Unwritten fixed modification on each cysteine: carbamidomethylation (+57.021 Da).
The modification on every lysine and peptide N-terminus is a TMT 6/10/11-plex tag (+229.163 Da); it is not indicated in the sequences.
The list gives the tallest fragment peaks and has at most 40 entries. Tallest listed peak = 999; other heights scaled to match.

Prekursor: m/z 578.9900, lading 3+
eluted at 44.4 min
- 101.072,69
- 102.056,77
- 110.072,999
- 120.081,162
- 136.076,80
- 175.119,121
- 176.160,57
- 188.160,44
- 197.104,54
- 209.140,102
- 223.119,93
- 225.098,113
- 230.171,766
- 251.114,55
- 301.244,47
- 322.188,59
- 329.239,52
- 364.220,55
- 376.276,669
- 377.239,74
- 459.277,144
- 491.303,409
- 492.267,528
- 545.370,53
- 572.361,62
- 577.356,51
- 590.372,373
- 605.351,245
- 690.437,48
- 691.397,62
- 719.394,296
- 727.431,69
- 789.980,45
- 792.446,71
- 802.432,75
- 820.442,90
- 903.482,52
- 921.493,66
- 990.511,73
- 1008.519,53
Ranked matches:
1) FDLNTTSHVDK (confident, 99%)
Mods: only the fixed ones; Precursor mass error: +7.4 ppm; Backbone bonds with an ion: 10 of 10; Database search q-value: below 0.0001; From protein: Serine/threonine-protein phosphatase 6 regulatory subunit 2 (Ppp6r2, Q8R3Q2); Observed mass: 1733.948 Da; Order not fixed by the main ion series: none
Interpreted peaks:
- 101.072,69 <?>
- 102.056,77 <?>
- 110.072,999 <imm(H)>
- 120.081,162 <imm(F)>
- 136.076,80 <?>
- 175.119,121 <?>
- 176.160,57 <?>
- 188.160,44 <?>
- 197.104,54 <internal-SH-CO>
- 209.140,102 <?>
- 223.119,93 <?>
- 225.098,113 <internal-SH>
- 230.171,766 <whole tag>
- 251.114,55 <?>
- 301.244,47 <?>
- 322.188,59 <?>
- 329.239,52 <?>
- 364.220,55 <y4(2+)>
- 376.276,669 <y1>
- 377.239,74 <b1>
- 459.277,144 <?>
- 491.303,409 <y2>
- 492.267,528 <b2>
- 545.370,53 <?>
- 572.361,62 <y3-H2O>
- 577.356,51 <a3>
- 590.372,373 <y3>
- 605.351,245 <b3>
- 690.437,48 <?>
- 691.397,62 <a4>
- 719.394,296 <b4>
- 727.431,69 <y4>
- 789.980,45 <?>
- 792.446,71 <a5>
- 802.432,75 <b5-H2O>
- 820.442,90 <b5>
- 903.482,52 <b6-H2O>
- 921.493,66 <b6>
- 990.511,73 <b7-H2O>
- 1008.519,53 <b7>

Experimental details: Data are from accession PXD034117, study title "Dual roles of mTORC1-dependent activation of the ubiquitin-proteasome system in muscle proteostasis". This one is from Mus musculus. Sample conditions: material: skeletal muscle. The proteins were cleaved with trypsin. The peptides were measured on Q Exactive HF.